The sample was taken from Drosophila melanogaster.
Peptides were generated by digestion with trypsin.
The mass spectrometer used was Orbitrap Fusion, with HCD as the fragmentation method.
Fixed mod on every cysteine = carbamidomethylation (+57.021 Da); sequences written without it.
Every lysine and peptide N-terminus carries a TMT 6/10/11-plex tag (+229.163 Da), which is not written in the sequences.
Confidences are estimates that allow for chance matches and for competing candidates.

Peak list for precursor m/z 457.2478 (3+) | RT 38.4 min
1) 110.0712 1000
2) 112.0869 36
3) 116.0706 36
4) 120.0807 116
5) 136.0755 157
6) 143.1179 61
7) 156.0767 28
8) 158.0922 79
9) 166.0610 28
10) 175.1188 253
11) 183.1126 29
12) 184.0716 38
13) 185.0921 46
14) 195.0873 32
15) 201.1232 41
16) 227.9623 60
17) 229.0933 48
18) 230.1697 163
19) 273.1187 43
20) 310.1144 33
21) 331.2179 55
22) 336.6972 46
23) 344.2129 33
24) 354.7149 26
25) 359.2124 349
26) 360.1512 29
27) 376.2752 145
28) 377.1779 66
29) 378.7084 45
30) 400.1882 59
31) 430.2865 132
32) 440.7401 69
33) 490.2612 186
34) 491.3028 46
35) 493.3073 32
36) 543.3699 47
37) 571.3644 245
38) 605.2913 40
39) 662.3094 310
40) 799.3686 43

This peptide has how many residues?
A total of 10 residues.

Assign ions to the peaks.
175.1188 (y1), 377.1779 (y3), 490.2612 (y4), 605.2913 (y5), 662.3094 (y6), 799.3686 (y7), 400.1882 (y7²⁺), 359.2124 (b1), 571.3644 (b3), 354.7149 (b4²⁺), 440.7401 (b6²⁺), 158.0922 (y1-NH3), 273.1187 (y2-NH3), 360.1512 (y3-NH3), 331.2179 (a1), 430.2865 (a2), 543.3699 (a3), 183.1126 (IS-H2O internal), 195.0873 (HG internal), 201.1232 (IS internal), 310.1144 (HGD internal), 110.0712 (H immonium), 112.0869 (R-NH3 immonium), 230.1697 (intact tag)

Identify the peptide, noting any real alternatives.
EVIHGDISDR
Reliability: almost certain
Alternative assignments: none

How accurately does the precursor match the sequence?
By calculation the m/z is 457.2473, which means an error of +1.1 ppm.

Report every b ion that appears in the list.
b1, b3, b4 and b6.

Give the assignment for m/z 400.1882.
The signal at m/z 400.1882 is annotated y7²⁺: the last 7 residues (HGDISDR), charge 2+.